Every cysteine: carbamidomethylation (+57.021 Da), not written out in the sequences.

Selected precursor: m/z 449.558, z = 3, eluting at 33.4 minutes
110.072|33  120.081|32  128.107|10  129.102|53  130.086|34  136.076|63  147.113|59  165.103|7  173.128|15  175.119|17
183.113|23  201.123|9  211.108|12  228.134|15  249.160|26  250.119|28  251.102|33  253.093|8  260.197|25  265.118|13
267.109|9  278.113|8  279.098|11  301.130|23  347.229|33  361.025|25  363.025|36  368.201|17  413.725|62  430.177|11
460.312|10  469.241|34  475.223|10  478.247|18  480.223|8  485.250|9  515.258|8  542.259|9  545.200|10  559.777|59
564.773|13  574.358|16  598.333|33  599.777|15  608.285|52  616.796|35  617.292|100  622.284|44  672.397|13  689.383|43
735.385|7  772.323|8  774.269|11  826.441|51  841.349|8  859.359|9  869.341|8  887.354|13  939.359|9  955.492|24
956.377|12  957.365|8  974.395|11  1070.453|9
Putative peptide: LN[Deamidated]YEHDNISLK (prob. 90%) or LNYEHDNISLK with an M+1 precursor (prob. 5%)
Deamidation and a 13C precursor both add about 1 Da.
Matched intensity: 62%
Bond coverage: 10 of 10
From protein: U3 small nucleolar RNA-associated protein 4 homolog (UTP4, Q969X6)
Species: Homo sapiens
Measured neutral mass: 1345.652 Da
Labelled peaks for the first candidate: 110.072 = H immonium; 129.102 = y1-H2O; 130.086 = y1-NH3; 136.076 = Y immonium; 147.113 = y1; 201.123 = a2; 211.108 = b2-H2O; 228.134 = internal NI; 251.102 = internal N[Deamidated]Y-CO; 253.093 = internal HD; 260.197 = y2; 267.109 = internal EH; 279.098 = internal N[Deamidated]Y; 347.229 = y3; 413.725 = y7++; 460.312 = y4; 469.241 = y8-H2O++; 478.247 = y8++; 480.223 = internal HDNI; 545.200 = internal N[Deamidated]YEH; 559.777 = y9++; 574.358 = y5; 608.285 = y10-H2O++; 617.292 = y10++; 689.383 = y6; 826.441 = y7; 859.359 = a7; 869.341 = b7-H2O; 887.354 = b7; 955.492 = y8

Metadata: This sample is of Homo sapiens origin. Digestion of the proteins employed trypsin. The method of fragmentation was HCD.